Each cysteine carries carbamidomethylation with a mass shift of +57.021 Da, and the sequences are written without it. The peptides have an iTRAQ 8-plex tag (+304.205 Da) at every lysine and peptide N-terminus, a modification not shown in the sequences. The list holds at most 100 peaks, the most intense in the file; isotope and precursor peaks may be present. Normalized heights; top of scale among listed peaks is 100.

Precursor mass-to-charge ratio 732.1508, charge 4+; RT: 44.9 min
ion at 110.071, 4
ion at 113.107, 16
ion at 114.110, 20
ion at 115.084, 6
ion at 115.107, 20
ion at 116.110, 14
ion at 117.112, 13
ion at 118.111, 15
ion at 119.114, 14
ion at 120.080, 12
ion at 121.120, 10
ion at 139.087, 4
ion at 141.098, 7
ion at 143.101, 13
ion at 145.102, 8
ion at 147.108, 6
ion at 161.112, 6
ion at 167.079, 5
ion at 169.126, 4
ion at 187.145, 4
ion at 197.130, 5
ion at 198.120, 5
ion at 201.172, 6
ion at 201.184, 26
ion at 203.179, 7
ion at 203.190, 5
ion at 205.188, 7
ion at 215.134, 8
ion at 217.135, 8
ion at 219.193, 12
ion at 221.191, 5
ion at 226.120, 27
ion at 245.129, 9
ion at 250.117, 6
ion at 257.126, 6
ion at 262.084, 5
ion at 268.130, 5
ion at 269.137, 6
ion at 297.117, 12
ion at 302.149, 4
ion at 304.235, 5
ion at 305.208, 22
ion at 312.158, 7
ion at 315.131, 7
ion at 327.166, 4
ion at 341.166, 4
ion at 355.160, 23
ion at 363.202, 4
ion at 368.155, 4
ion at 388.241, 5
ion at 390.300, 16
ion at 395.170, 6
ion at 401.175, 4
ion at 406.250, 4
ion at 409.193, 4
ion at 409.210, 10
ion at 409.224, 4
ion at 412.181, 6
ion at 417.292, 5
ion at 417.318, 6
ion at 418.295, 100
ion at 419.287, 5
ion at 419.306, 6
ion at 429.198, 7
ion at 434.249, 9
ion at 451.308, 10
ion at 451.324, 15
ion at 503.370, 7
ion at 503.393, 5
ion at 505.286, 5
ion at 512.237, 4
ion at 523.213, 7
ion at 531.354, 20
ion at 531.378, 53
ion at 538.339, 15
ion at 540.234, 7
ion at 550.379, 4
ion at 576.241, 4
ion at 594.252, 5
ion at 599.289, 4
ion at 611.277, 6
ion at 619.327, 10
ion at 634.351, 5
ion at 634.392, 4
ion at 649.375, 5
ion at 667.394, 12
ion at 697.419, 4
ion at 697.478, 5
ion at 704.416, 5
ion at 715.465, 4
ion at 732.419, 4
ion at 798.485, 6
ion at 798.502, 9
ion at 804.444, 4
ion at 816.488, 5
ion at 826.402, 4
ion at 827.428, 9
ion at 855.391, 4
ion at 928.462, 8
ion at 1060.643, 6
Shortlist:
#1 IIPSTPFPQEGQALTLTCESK (probable, 90%)
Modifications: only the fixed ones
Monoisotopic mass: 2924.5779 Da
Precursor error: -1.3 ppm
Intensity explained: 44%
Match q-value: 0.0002
Species: Rattus norvegicus
Order taken from the database: P3-S4, T5-F7, P8-L16, E19-S20
Interpreted peaks: 418.295 = b1, 531.378 = b2, 355.160 = internal PQE, 115.107 = reporter, 114.110 = reporter, 390.300 = a1, 113.107 = reporter, 118.111 = reporter, 451.324 = y1, 119.114 = reporter, 116.110 = reporter, 117.112 = reporter, 667.394 = y3, 121.120 = reporter, 798.502 = b5-H2O, 827.428 = y4, 928.462 = y5, 315.131 = internal QEG, 611.277 = internal PQEGQA, 412.181 = internal PQEG, 1060.643 = b7, 257.126 = internal GQA, 649.375 = y3-H2O, 503.393 = a2, 715.465 = b4

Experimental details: The biological source of the sample is Rattus norvegicus. The study looks for brain proteins altered in sepsis-associated encephalopathy in a rat model. Rats got cecal ligation and puncture (CLP) or sham surgery, whole brains were taken 24 h later, and pooled brain lysates from both groups were compared by isobaric-labelled quantitative proteomics. The sample: strain: Sprague-Dawley; material: whole brain tissue; time: 24 h after surgery; mixed groups: cecal ligation and puncture sepsis and sham surgery. Proteins were digested with trypsin. Recorded on TripleTOF 5600.